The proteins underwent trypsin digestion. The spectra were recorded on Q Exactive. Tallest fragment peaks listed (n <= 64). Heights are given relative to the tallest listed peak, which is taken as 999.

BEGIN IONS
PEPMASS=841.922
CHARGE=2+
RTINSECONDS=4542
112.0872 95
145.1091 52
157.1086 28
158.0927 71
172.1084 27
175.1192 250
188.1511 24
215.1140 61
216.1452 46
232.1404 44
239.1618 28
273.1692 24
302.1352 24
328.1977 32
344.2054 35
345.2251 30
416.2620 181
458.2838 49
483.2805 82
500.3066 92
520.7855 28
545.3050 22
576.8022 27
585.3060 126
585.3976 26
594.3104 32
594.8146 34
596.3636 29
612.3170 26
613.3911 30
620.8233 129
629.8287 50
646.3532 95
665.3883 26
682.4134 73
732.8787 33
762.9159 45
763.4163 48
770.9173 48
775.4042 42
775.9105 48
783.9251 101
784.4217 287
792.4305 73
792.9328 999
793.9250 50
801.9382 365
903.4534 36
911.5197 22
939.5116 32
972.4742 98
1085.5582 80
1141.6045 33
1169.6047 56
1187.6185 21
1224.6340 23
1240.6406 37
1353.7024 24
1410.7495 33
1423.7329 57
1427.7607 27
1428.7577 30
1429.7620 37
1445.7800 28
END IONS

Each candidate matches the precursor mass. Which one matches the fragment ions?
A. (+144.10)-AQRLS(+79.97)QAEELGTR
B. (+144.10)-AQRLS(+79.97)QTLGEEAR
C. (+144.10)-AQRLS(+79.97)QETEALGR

Result: C, (+144.10)-AQRLS(+79.97)QETEALGR.

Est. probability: 99%
Matched peaks: 112.0872 imm(R-17); 145.1091 intact tag; 157.1086 y1-18; 158.0927 y1-17; 175.1192 y1; 188.1511 a1; 215.1140 y2-17; 216.1452 b1; 232.1404 y2; 302.1352 internal TEA; 328.1977 y3-17; 344.2054 b2; 345.2251 y3; 416.2620 y4; 483.2805 b3-17; 500.3066 b3; 520.7855 b8-98(2+); 545.3050 y5; 585.3060 b9-98(2+); 585.3976 a4; 596.3636 b4-17; 613.3911 b4; 620.8233 b10-98(2+); 646.3532 y6; 682.4134 b5-98; 792.9328 precursor-98(2+); 903.4534 y8; 939.5116 b7-98; 972.4742 y9-98; 1085.5582 y10-98; 1169.6047 b9-98; 1240.6406 b10-98; 1410.7495 b12-98